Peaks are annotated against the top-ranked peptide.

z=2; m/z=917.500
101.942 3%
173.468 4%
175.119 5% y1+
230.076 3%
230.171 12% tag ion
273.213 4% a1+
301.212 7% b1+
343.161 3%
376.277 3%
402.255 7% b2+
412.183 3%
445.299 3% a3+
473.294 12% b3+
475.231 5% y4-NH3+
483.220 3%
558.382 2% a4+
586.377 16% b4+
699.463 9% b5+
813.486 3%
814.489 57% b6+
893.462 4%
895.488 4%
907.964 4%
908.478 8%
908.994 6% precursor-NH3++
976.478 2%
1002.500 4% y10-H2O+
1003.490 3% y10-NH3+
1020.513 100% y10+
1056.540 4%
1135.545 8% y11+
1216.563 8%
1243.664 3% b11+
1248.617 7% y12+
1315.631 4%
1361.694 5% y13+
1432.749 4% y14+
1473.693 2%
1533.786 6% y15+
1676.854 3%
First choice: [+229.1629]-ATALLDPSSGTVGPYR [almost certain]
Modifications: a TMT 6/10/11-plex tag on the N-terminus
Monoisotopic mass: 1832.9835 Da
Cleavages seen: 8 of 15
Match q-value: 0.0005
Source protein: Uncharacterized protein (CHLRE_09g416800v5, A8J525)
Residues: 32-47
Species: Chlamydomonas reinhardtii
Precursor neutral mass: 1832.985 Da
Order not fixed by the main ion series: P7-T11, V12-Y15

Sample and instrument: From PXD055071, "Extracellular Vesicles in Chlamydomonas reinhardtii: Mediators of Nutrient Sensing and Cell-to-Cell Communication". Species sampled: Chlamydomonas reinhardtii. Experimental condition: material: extracellular vesicles from culture medium. Digestion was done with trypsin. Which instrument and fragmentation? Orbitrap Fusion and HCD.